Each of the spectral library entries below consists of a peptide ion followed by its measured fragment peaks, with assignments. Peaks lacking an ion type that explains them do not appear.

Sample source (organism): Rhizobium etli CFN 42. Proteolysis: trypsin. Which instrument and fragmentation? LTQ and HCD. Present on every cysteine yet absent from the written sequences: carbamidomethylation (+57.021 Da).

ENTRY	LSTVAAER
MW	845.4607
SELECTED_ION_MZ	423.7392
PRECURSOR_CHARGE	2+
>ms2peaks
158.093=4.3% = y1-17
173.129=41.1% = a2
175.120=38.3% = y1
183.114=13.3% = b2-18
201.124=19.4% = b2
273.157=5.5% = y5^2+
284.162=16.6% = b3-18
287.137=5.8% = y2-17
304.163=14.8% = y2
375.201=22.2% = y3
429.211=5.5% = y4-17
446.238=100.0% = y4
528.280=5.7% = y5-17
545.307=91.5% = y5
646.355=65.9% = y6
715.377=5.3% = y7-18
733.387=61.1% = y7
Certainty: 0.99

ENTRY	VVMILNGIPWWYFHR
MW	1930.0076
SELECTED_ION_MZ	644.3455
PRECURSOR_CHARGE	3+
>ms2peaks
110.072=2.8% = immonium H
120.082=4.8% = immonium F
136.077=6.4% = immonium Y
159.093=3.7% = immonium W
171.150=31.9% = a2
172.073=3.2% = NG internal
175.120=6.0% = y1
199.145=20.7% = b2
217.138=12.1% = MI-28 internal
228.135=3.7% = LN internal
245.133=6.3% = MI internal
256.146=2.9% = PW-28 internal
284.141=4.0% = PW internal
285.157=15.5% = LNG internal
312.179=2.7% = y2
330.186=7.8% = b3
398.243=5.9% = ILNG internal
459.249=4.2% = y3
546.265=15.3% = y7^2+
622.313=7.7% = y4
808.393=12.2% = y5
994.473=5.8% = y6
1074.499=3.0% = y7-17
1091.527=100.0% = y7
1261.634=5.6% = y9
1375.676=6.3% = y10
1488.763=2.9% = y11
Certainty: 0.99

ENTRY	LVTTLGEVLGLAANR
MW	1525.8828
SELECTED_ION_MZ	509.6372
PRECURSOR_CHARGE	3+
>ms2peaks
175.120=14.8% = y1
185.166=25.9% = a2
213.161=13.6% = b2
289.163=5.9% = y2
360.201=27.3% = y3
397.247=5.3% = b4-18
431.238=53.8% = y4
544.323=17.1% = y5
601.345=100.0% = y6
696.395=9.7% = b7-18
714.425=30.5% = y7
795.466=9.8% = b8-18
999.563=10.9% = y10
Certainty: 0.99

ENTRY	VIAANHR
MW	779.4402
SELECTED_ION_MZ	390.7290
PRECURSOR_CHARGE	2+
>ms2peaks
110.072=2.6% = immonium H
157.134=1.8% = IA-28 internal
158.093=1.4% = y1-17
175.120=12.8% = y1
185.130=1.8% = IA internal
185.166=50.2% = a2
213.161=10.3% = b2
249.134=2.0% = y4^2+
284.198=1.7% = b3
284.653=6.6% = y5^2+
295.153=2.9% = y2-17
312.180=3.5% = y2
341.195=3.7% = y6^2+
394.185=2.3% = AANH internal
409.196=2.8% = y3-17
426.223=5.8% = y3
480.234=1.7% = y4-17
497.260=17.3% = y4
551.271=9.5% = y5-17
568.298=100.0% = y5
664.356=1.2% = y6-17
681.383=13.4% = y6
Certainty: 0.99

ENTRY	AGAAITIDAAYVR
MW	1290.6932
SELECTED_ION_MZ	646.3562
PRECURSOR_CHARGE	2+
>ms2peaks
136.076=7.3% = immonium Y
175.120=27.0% = y1
200.104=26.8% = b3
243.146=14.2% = a4
271.141=39.6% = b4
579.328=20.2% = y5
694.354=28.6% = y6
807.441=25.0% = y7
908.487=100.0% = y8
1021.571=33.3% = y9
1092.609=8.2% = y10
Certainty: 0.99